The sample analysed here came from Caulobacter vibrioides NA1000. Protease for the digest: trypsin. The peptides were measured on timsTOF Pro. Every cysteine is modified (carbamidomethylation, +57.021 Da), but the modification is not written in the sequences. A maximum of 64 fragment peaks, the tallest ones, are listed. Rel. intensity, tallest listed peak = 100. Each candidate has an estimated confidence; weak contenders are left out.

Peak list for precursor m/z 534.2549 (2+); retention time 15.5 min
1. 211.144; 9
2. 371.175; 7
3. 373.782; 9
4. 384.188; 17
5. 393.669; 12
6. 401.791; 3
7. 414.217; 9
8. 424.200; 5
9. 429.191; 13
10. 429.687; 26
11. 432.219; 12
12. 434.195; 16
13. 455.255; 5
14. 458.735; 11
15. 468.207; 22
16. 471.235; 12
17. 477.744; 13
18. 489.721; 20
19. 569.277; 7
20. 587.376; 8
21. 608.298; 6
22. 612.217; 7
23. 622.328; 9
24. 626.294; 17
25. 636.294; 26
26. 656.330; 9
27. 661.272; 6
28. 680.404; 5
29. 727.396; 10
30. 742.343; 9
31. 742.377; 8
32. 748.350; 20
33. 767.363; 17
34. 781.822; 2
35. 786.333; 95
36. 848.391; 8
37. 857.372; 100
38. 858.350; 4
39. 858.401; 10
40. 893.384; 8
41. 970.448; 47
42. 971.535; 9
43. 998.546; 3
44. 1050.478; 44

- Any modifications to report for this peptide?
  Negative.

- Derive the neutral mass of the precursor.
  Applying (m/z − 1.00728) × 2 yields 1066.495 Da.

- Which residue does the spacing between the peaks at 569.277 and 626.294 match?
  The observed gap, 57.017, agrees with the residue mass of glycine (G), 57.021.

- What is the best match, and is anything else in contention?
  1. PLACGHQER (confidence 99%)

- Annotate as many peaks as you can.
  857.372 y7 | 786.333 y6 | 970.448 y8 | 636.294 b6 | 626.294 y5 | 429.191 y7++ | 432.219 y3 | 393.669 y6++ | 211.144 b2 | 414.217 y3-H2O | 893.384 b8 | 569.277 y4 | 608.298 y5-H2O | 424.200 b4-H2O

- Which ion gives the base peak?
  The peak at m/z 857.372 comes from y7, that is, the last 7 residues (ACGHQER), charge 1+.